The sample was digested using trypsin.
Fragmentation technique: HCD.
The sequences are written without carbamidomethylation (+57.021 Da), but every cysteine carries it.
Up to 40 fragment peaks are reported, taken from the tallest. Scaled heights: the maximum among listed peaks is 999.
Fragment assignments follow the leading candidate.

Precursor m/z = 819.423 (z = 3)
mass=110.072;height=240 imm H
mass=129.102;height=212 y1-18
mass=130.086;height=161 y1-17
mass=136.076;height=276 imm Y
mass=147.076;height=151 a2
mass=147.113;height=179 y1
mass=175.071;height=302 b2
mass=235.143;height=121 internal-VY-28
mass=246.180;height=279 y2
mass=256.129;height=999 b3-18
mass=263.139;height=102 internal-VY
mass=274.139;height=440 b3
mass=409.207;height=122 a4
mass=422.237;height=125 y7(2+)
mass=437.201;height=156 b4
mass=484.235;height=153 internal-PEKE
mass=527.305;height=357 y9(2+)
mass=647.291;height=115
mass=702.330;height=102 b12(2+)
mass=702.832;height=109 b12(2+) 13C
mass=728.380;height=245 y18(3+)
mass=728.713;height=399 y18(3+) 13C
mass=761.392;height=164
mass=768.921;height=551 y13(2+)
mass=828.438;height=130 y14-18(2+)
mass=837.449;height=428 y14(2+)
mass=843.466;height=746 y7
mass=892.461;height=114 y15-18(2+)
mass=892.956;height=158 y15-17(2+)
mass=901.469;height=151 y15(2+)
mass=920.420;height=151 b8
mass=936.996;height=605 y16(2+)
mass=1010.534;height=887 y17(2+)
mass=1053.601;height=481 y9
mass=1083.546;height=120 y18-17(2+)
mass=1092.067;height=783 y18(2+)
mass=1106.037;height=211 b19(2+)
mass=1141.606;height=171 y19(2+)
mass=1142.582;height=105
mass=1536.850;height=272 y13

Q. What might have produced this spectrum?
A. SSVYFAQHPEKEPLPSRQEVK
Confidence: secure, 99%